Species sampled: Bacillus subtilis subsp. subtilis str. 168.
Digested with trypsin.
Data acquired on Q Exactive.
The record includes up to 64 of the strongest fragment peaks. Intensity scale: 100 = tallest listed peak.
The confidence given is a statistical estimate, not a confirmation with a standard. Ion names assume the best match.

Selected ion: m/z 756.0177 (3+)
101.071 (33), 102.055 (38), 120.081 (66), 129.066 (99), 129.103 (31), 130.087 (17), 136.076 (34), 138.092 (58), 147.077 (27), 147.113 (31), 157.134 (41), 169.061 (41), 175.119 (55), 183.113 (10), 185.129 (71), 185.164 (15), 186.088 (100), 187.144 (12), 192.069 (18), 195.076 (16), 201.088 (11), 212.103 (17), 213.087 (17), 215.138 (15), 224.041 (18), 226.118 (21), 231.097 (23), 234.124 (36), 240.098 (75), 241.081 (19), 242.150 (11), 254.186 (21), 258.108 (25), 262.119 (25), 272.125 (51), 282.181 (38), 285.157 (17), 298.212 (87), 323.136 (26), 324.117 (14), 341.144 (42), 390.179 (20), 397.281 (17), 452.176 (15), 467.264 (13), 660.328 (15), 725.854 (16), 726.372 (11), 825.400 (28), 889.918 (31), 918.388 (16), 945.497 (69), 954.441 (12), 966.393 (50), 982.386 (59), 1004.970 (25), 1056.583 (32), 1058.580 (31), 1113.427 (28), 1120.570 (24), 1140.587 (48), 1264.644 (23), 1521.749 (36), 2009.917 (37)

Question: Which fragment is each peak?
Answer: {"101.071": "immonium Q", "102.055": "a1", "120.081": "immonium F", "175.119": "y1", "240.098": "b2-H2O", "241.081": "b2-NH3", "258.108": "b2", "341.144": "b3-H2O", "660.328": "y5", "725.854": "y12++", "825.400": "y14++", "889.918": "y15++", "954.441": "y16++", "1004.970": "y17++", "1264.644": "y10", "1521.749": "y13"}

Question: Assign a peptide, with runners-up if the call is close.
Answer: EQTEEQAADRFGIMNELER
ID confidence: 0.99